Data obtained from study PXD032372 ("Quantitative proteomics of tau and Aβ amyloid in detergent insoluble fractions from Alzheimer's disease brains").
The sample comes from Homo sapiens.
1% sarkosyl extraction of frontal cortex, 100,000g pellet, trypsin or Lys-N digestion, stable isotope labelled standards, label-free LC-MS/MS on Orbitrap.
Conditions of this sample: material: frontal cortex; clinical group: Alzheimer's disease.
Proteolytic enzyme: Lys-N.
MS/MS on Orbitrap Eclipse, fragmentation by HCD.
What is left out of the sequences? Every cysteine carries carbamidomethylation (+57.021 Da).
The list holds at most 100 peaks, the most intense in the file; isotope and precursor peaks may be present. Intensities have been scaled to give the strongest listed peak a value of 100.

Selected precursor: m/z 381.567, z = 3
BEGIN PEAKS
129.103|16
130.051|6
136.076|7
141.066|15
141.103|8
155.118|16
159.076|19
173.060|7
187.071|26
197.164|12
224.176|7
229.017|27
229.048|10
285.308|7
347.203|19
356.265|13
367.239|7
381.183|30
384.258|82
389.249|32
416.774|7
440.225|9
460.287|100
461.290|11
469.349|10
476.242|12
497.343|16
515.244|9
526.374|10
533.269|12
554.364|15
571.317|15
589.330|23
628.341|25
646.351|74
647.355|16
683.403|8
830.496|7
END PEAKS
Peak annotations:
y3: 389.25
y4: 460.29
y5: 589.33
y6: 646.35
b4: 384.26
b5: 497.34
b6: 554.36
b7: 683.40
y5-H2O: 571.32
y6-H2O: 628.34
b2-H2O: 224.18
a4: 356.27
a5: 469.35
internal-GE-CO: 159.08
internal-GE: 187.07
y4 13C: 461.29
y6 13C: 647.36
Leading candidate: KLAAIGEATRL
Match probability: 0.99
Close rivals: -
Modified residues: none
Molecular formula: C50H91N15O15
Calculated mass: 1141.6819 Da
Cleavages seen: 5 of 10
Protein: Plectin (PLEC, Q15149)
Organism: Homo sapiens
Precursor neutral mass: 1141.679 Da
Residues whose order the peaks leave open: K1-A4, T9-L11